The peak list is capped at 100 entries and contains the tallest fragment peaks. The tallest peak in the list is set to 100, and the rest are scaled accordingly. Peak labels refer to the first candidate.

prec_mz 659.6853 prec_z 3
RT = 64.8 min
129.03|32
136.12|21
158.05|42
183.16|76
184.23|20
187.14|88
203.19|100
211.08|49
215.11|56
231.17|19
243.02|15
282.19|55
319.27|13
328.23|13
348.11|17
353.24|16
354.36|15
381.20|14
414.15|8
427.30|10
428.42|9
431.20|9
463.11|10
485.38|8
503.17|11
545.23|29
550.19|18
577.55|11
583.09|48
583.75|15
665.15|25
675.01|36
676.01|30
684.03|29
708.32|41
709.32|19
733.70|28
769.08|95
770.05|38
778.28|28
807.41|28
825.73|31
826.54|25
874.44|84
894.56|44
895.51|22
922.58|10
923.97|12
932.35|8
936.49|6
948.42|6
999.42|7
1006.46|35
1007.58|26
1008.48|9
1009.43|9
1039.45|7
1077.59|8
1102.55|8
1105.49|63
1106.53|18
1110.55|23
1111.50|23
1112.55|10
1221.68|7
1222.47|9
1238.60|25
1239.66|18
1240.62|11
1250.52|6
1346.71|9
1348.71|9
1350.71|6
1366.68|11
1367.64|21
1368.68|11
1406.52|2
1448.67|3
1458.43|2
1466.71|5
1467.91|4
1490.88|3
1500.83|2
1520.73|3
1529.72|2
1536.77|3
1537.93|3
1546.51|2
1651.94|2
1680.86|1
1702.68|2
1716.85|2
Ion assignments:
ion	m/z
a(2)	203.19
y(13) 2+	769.08
y(15) 2+	874.44
y(15) 3+	583.09
y(7)	894.56
y(5)	708.32
y(11)-H2O 2+	675.01
y(1)-H2O	129.03
y(14) 2+	825.73
y(4)	545.23
y(11) 2+	684.03
y(6)	807.41
y(12) 2+	733.70
y(10)	1238.60
y(9)	1110.55
y(7) isotope	895.51
imm Y	136.12
y(5) isotope	709.32
b(2)	231.17
y(10) isotope	1239.66
b(3)	328.23
y(16) 2+	923.97
y(11)	1366.68
y(3)	431.20
y(10)-NH3	1221.68
y(12)-NH3	1448.67
y(13)	1536.77
y(13) isotope	1537.93
b(14)-NH3	1529.72
Proposed peptide: MVPLAVQQCLSVYNQRK
ID confidence: 99%
Modifications: none
Molecular formula: C86H145N25O24S2
Error: +0.3 ppm
Explained intensity: 43%
Cleavages seen: 13 of 16
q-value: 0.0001
Neutral mass: 1976.034 Da

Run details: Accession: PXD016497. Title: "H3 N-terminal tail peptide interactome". Organism: Xenopus laevis. The proteins were cleaved with trypsin. Mass spectrometer: Orbitrap Fusion. Fragmentation method: HCD. Fragment masses are of low resolution, good to about 0.5 m/z.